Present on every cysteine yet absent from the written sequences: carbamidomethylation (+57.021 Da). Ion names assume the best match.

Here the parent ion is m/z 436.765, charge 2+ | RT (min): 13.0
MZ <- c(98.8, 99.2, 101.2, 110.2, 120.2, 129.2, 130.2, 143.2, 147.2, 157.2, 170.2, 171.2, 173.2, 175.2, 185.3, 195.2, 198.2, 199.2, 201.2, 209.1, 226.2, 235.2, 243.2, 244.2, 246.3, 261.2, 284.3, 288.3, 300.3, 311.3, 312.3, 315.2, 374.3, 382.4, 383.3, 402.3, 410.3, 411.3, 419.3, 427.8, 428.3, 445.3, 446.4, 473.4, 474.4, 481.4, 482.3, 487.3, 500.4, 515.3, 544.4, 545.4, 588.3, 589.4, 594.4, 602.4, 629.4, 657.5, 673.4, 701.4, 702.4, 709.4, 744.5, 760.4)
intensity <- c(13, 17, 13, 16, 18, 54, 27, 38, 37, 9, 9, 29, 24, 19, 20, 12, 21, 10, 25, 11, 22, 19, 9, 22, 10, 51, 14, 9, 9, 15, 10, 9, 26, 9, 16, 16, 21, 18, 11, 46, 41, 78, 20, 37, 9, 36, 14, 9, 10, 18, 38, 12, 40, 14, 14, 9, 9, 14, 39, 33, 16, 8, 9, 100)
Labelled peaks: y4 (445.3), y1-H2O (129.2), y2 (261.2), precursor-H2O(2+) (427.8), y5 (544.4), y1 (147.2), b5-H2O (481.4), y3 (374.3), y2-NH3 (244.2), b4-H2O (410.3), b2-H2O (198.2), y4 iso1 (446.4), b3-H2O (311.3), b6-H2O (594.4), y6 (657.5), a1 (101.2), y5 iso1 (545.4), y2-H2O (243.2), y7 (744.5), b7-NH3 (709.4)
Assignment: QSLVALNK
Reliability: almost certain, 99%
Lower-ranked matches: nothing close
Chemical formula: C38H69N11O12
Monoisotopic mass: 871.5127 Da
Share of listed intensity explained: 39%
Neutral mass: 871.515 Da

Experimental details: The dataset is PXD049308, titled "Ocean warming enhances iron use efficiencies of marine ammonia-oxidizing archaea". The biological source of the sample is Nitrosopumilus maritimus SCM1. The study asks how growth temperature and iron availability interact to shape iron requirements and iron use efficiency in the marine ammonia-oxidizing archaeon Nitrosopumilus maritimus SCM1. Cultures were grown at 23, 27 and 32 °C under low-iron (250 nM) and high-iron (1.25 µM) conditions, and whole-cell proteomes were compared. The sample: strain: SCM1; material: whole cells; medium: trace metal clean medium with 1 mM ammonia. The peptides result from digestion with trypsin. The mass spectrometer used for acquisition was Orbitrap Fusion. Expect fragment mass errors of up to 0.5 m/z.